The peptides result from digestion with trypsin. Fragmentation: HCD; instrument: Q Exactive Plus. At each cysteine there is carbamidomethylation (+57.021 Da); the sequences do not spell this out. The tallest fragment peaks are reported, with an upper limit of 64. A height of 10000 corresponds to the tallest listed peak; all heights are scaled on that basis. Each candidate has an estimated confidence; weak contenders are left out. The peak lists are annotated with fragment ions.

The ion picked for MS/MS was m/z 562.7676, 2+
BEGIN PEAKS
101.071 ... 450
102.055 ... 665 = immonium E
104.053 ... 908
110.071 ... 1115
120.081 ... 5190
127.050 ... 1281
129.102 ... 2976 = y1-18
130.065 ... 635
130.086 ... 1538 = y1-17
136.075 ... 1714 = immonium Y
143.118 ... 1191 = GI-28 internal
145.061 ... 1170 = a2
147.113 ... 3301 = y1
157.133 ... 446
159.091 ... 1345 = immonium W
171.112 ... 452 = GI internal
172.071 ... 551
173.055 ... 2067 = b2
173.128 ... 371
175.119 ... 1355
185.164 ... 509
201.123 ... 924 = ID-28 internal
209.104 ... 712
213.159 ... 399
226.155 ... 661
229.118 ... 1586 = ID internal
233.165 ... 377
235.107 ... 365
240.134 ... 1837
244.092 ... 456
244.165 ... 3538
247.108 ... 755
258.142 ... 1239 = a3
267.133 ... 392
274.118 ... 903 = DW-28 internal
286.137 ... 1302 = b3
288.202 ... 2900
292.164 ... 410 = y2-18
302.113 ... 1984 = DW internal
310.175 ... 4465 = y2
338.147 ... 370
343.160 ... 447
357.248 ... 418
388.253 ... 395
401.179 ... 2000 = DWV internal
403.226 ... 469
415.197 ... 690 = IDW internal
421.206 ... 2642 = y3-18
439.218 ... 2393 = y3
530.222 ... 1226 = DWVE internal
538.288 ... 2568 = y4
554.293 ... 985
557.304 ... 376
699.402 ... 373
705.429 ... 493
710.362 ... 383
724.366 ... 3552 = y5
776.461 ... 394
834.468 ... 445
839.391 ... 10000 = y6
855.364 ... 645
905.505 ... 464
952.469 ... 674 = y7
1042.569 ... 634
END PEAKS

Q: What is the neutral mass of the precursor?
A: It is 1123.521 Da, since (m/z − 1.00728) × 2 gives that value.

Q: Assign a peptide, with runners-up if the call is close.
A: DGIDWVEYK
Posterior probability: 0.99
Other possibilities: none in contention

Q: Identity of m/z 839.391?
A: Ion y6 is the peak at m/z 839.391: the last 6 residues (DWVEYK), charge 1+.

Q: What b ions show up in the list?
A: b2 and b3.

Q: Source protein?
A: Ferredoxin--NADP reductase, chloroplastic (AXG93_3612s1120, A0A176WBD1), residues 351 to 359.

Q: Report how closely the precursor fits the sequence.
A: The m/z should be 562.7666 in theory, so the error is +1.8 ppm.